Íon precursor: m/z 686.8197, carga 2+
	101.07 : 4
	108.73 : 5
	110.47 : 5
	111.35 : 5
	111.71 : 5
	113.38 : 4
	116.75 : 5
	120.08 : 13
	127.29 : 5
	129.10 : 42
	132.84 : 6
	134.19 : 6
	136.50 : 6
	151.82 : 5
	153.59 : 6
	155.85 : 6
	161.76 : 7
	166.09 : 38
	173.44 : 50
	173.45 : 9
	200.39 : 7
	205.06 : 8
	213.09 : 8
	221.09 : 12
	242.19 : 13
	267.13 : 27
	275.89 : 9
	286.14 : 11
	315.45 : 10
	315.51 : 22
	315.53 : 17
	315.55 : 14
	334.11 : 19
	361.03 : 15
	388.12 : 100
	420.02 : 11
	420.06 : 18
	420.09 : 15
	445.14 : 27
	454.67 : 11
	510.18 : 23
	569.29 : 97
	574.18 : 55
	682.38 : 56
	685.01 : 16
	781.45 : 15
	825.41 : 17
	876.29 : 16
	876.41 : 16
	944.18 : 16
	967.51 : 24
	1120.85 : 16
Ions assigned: y(1)+ at 166.09, y(2)+ at 267.13, y(5)+ at 569.29, y(6)+ at 682.38, y(7)+ at 781.45, y(9)+ at 967.51, b(3)-H2O+ at 388.12, b(4)-H2O+ at 445.14, b(5)-H2O+ at 574.18, internal M[Oxidation]G at 205.06, internal IK at 242.19, internal GEV at 286.14, internal EM[Oxidation]G at 334.11, imm F at 120.08
ID: EEM[Oxidation]GEVIKSSTF (75%); else EEM[Oxidation]GEVLKSSTF (25%)
I/L variants: identical fragment masses.
Neutral mass: 1371.625 Da

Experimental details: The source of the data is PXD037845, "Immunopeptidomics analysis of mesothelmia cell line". Sample species: Homo sapiens. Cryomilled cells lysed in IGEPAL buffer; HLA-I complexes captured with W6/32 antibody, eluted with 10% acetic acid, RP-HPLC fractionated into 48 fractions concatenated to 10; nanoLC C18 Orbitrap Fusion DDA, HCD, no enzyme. Digestion protocol: none (no protease). Run on Orbitrap Fusion.